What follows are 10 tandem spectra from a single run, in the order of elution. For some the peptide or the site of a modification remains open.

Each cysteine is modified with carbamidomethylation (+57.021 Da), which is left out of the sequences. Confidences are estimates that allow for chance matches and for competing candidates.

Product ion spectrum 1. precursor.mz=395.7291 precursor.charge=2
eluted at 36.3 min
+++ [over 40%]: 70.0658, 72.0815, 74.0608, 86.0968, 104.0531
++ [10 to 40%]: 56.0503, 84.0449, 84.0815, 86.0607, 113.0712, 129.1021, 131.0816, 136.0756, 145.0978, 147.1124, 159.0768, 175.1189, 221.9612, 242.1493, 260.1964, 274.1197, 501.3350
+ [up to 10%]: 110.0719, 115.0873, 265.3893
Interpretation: GTMAAVIK
Confidence: 70%
Could also be: something else [30%]
Annotation: imm. L/I (86.0968), imm. M (104.0531), imm. T (74.0608), imm. V (72.0815), y1-H2O (129.1021), imm. K-NH3 (84.0815), a2 (131.0816), int MAA (274.1197), y1 (147.1124), y2 (260.1964), int AAV (242.1493), y5 (501.3350), b2 (159.0768)

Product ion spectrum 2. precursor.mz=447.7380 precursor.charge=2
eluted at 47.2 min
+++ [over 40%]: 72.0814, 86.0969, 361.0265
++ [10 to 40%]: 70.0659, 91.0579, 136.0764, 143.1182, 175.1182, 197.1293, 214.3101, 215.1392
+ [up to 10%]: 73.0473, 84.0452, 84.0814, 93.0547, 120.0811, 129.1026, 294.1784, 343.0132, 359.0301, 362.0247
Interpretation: unknown

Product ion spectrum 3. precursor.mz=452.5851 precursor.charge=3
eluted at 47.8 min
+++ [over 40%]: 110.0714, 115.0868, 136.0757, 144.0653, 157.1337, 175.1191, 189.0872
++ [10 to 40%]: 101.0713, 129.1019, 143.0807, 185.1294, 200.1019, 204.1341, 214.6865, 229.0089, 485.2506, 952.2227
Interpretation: AAQQIRVGDELR
Confidence: 40%
Could also be: something else [60%]
Annotation: y1 (175.1191), a2 (115.0868), imm. Q (101.0713), b2 (143.0807)

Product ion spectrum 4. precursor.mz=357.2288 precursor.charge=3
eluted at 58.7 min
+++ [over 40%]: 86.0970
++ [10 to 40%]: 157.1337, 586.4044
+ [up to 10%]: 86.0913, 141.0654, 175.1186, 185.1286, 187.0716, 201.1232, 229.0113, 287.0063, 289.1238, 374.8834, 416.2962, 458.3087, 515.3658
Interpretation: AIADLAVLRK
Confidence: 90%
Mass error: -0.9 ppm
Backbone bonds with an ion: 4 of 9
Protein: ATP-dependent Clp protease ATP-binding subunit ClpX (clpX, A0A4Y3QR04)
Order not shown by the fragments: A1-I2, A3-L5, L8-K10
Annotation: imm. L/I (86.0970), a2 (157.1337), y5 (586.4044), y4 (515.3658), int AD (187.0716), y3 (416.2962), b2 (185.1286)

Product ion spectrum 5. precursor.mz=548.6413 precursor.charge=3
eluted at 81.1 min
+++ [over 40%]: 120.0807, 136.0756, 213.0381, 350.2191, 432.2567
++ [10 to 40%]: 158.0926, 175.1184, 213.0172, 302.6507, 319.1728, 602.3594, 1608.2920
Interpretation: VLHIVTSYEGIISGR
Confidence: 90%
Mass error: -1.3 ppm
Backbone bonds with an ion: 5 of 14
Order not shown by the fragments: V1-H3, I4-E9, G10-I11, S13-G14
Annotation: imm. Y (136.0756), b3 (350.2191), y4 (432.2567), y3 (319.1728), y6 (602.3594), y1 (175.1184), y1-NH3 (158.0926)

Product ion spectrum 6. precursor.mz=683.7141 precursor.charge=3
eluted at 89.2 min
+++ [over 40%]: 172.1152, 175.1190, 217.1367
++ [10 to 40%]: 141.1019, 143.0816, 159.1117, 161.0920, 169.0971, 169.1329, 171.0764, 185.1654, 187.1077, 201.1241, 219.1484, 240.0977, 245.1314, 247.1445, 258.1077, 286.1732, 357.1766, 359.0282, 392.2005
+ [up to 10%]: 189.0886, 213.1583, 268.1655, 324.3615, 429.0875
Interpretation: no reliable match

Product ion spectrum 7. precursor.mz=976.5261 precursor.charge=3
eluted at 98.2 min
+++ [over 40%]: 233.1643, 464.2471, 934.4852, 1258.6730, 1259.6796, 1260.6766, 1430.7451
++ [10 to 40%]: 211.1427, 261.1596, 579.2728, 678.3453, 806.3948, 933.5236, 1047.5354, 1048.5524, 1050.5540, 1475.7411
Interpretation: none found

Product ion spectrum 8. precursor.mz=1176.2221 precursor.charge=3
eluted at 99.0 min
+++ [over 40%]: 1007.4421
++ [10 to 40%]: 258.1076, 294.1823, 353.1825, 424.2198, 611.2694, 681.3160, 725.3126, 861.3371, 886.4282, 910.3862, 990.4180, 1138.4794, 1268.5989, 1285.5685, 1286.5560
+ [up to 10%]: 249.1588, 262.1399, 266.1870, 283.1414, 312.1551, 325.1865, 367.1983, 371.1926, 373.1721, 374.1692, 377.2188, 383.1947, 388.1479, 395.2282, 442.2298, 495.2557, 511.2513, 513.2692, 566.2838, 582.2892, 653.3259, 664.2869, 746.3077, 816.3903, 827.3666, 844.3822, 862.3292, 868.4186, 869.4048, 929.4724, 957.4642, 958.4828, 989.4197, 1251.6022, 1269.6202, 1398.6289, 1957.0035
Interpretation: none found

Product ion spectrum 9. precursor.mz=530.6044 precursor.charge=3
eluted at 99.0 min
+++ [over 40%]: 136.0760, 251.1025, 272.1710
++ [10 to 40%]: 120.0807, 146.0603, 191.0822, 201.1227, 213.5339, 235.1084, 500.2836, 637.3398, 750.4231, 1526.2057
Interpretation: DYDLSFVLHVEPR
Confidence: 90%
Mass error: +1.8 ppm
Backbone bonds with an ion: 4 of 12
Order not shown by the fragments: D1-V7, V10-E11, P12-R13
Annotation: a2 (251.1025), imm. Y (136.0760), y2 (272.1710), imm. F (120.0807), int SF (235.1084), y5 (637.3398), int LS (201.1227), y6 (750.4231), y4 (500.2836)

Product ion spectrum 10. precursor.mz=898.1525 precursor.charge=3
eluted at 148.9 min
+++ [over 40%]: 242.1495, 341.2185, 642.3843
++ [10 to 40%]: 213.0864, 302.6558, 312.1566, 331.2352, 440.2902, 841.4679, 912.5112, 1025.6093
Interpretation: GLAVVSDDGALIAAIDDALAAQPDVLAK
Confidence: 90%
Mass error: +1.0 ppm
Backbone bonds with an ion: 8 of 27
Protein: Aspartyl/glutamyl-tRNA(Asn/Gln) amidotransferase subunit B (gatB, A0A2T7WN55)
Order not shown by the fragments: G1-A3, S6-A18, A21-Q22, P23-V25, L26-K28
Annotation: b3 (242.1495), y6 (642.3843), b4 (341.2185), int PDV (312.1566), y9 (912.5112), y10 (1025.6093), y8 (841.4679), y3 (331.2352), b5 (440.2902), int PD (213.0864)

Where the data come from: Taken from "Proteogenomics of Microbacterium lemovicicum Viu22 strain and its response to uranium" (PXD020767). The sample comes from Microbacterium sp. LEw-1055. Proteins separated by SDS-PAGE, bands sliced and digested with trypsin; peptides analysed by nanoLC-MS/MS on a Q Exactive HF with a 180-min gradient. Recorded for this sample: strain: Viu22. Protease: trypsin. What were the spectra measured on? Q Exactive HF.